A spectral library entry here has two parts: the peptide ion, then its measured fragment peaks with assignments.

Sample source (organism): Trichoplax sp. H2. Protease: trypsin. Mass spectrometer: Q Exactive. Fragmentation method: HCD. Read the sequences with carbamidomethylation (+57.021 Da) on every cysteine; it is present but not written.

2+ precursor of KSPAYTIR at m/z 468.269
70.07 : 166 = imm P
72.08 : 17
84.04 : 11
84.08 : 671 = imm K-NH3
84.09 : 11
86.10 : 162 = imm L/I
87.06 : 11
96.76 : 86
101.11 : 60 = a1
102.09 : 11
110.07 : 12
129.10 : 999
130.09 : 32
131.12 : 19
136.08 : 16 = imm Y
141.10 : 58
147.11 : 44
151.09 : 10
169.10 : 58
171.11 : 54
173.13 : 112
175.12 : 69 = y1
187.14 : 18
198.12 : 85 = b2-H2O
199.11 : 34 = b2-NH3
201.12 : 15
216.13 : 100 = b2
360.70 : 216 = y6++
389.25 : 18 = y3
404.22 : 12 = y7++
411.20 : 11
419.25 : 36
459.26 : 33 = p-H2O++
459.76 : 40 = p-NH3++
538.66 : 10
552.31 : 70 = y4
623.35 : 54 = y5
720.40 : 227 = y6
807.43 : 44 = y7
Match probability: 99%